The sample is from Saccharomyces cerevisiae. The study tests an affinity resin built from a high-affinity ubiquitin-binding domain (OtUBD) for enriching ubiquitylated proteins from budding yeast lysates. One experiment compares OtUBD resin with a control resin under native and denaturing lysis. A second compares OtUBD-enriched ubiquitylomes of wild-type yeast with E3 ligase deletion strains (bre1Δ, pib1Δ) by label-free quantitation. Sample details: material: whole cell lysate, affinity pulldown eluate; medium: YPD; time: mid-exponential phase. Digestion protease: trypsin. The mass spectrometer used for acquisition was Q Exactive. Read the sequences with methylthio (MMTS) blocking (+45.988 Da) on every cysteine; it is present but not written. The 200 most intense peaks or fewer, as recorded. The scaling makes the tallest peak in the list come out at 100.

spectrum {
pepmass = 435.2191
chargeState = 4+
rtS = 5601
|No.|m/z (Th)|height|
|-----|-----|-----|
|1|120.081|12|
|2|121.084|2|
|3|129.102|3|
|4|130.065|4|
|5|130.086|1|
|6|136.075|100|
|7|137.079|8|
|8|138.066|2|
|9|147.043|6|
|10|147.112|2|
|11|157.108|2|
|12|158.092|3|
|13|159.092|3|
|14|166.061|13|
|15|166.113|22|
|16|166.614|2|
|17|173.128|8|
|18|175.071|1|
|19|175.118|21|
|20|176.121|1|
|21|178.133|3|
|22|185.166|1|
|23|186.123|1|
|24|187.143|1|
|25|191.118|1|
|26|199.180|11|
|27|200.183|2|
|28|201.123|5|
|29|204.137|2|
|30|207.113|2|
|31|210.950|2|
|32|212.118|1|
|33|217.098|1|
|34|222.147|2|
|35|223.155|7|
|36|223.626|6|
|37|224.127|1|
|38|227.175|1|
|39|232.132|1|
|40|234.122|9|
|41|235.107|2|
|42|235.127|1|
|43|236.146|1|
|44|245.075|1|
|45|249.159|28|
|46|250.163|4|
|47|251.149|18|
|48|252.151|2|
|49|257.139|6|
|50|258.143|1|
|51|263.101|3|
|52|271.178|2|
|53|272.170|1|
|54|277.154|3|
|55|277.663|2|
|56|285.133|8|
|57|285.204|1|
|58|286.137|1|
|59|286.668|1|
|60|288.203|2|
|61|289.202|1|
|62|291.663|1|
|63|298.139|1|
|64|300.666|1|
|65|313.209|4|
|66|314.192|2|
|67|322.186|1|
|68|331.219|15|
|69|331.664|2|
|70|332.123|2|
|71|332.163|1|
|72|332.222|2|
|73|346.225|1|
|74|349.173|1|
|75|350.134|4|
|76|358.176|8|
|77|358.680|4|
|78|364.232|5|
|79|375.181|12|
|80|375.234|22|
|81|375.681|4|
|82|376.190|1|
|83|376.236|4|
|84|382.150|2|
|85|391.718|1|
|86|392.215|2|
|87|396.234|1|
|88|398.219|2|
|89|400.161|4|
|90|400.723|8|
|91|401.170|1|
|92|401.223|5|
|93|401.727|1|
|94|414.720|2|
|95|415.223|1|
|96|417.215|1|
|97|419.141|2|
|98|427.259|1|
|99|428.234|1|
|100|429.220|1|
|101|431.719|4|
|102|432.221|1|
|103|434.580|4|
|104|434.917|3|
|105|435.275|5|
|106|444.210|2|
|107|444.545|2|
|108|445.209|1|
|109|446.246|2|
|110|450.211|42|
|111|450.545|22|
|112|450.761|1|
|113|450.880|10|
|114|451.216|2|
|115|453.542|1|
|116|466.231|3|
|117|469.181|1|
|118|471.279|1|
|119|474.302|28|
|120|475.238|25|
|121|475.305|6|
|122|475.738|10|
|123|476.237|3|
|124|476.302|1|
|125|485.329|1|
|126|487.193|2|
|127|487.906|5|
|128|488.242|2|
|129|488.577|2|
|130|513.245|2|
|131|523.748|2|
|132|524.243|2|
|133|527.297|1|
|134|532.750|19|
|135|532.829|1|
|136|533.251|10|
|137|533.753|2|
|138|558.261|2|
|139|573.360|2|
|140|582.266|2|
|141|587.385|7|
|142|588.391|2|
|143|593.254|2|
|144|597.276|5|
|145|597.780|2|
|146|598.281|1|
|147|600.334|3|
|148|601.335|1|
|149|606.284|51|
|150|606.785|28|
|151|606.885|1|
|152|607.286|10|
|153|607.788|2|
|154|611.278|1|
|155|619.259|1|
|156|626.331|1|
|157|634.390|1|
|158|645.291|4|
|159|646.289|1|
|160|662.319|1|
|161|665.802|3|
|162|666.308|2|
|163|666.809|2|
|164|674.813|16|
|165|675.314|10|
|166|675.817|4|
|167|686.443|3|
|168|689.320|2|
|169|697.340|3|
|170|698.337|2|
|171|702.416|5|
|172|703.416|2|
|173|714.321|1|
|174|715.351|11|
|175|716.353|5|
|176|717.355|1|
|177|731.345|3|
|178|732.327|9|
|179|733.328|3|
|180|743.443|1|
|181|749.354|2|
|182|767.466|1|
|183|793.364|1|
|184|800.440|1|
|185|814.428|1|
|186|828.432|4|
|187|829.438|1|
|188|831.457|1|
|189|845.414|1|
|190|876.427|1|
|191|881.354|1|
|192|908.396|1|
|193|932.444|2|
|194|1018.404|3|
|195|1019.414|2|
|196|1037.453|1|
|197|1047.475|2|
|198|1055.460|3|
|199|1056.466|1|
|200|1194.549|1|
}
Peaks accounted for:
mz,ion
120.081,Imm-F
121.084,Imm-F 13C
136.075,Imm-Y
137.079,Imm-Y 13C
157.108,y1-H2O
158.092,y1-NH3
166.113,y2^2
166.614,y2^2 13C
173.128,int(SI-CO)
175.071,int(SS)
175.118,y1
176.121,y1 13C
199.180,int(II-CO)
200.183,int(II-CO) 13C
201.123,int(SI)
223.155,int(IH-CO)
223.626,y3^2
224.127,y3^2 13C
227.175,int(II)
235.107,int(FD-CO)
245.075,int(ED)
249.159,a2
250.163,a2 13C
251.149,int(IH)
252.151,int(IH) 13C
257.139,int(HF-CO)
258.143,int(HF-CO) 13C
263.101,int(FD)
277.154,b2
285.133,int(HF)
286.137,int(HF) 13C
313.209,y2-H2O
314.192,y2-NH3
331.219,y2
331.664,y5^2
332.123,int(FDS-H2O)
332.163,y5^2 13C
350.134,int(FDS)
364.232,int(IIH)
375.181,y6^2
375.681,y6^2 13C
398.219,int(IHF)
400.161,int(HFD)
419.141,int(SSED)
428.234,y3-H2O
429.220,y3-NH3
431.719,y7^2
432.221,y7^2 13C
446.246,y3
450.211,y11^3
450.545,y11^3 13C
450.880,y11^3 13C2
451.216,y11^3 13C3
466.231,y8-H2O^2
475.238,y8^2
475.738,y8^2 13C
476.237,y8^2 13C2
487.193,int(HFDS)
487.906,y12^3
488.242,y12^3 13C
488.577,y12^3 13C2
513.245,int(IHFD)
523.748,y9-H2O^2
524.243,y9-NH3^2
527.297,b4
532.750,y9^2
533.251,y9^2 13C
533.753,y9^2 13C2
558.261,y4-NH3
597.276,y10-H2O^2
597.780,y10-H2O^2 13C
598.281,y10-H2O^2 13C2
606.284,y10^2
606.785,y10^2 13C
607.286,y10^2 13C2
607.788,y10^2 13C3
645.291,y5-NH3
646.289,y5-NH3 13C
662.319,y5
665.802,y11-H2O^2
666.308,y11-H2O^2 13C
666.809,y11-H2O^2 13C2
674.813,y11^2
675.314,y11^2 13C
675.817,y11^2 13C2
732.327,y6-NH3
733.328,y6-NH3 13C
749.354,y6
845.414,y7-NH3
876.427,b7
932.444,y8-NH3
1047.475,y9-NH3
Likeliest peptide: YIIHFDSISSEDRR (very high)
Mods: none
Chemical formula: C76H116N22O25
Theoretical neutral mass: 1736.8482 Da
Mass error: -0.5 ppm
Share of listed intensity explained: 71%
Source protein: Long-chain-fatty-acid--CoA ligase 1 (FAA1, P30624)
Organism: Saccharomyces cerevisiae
Stretches of unproven order: Y1-I2, S10-E11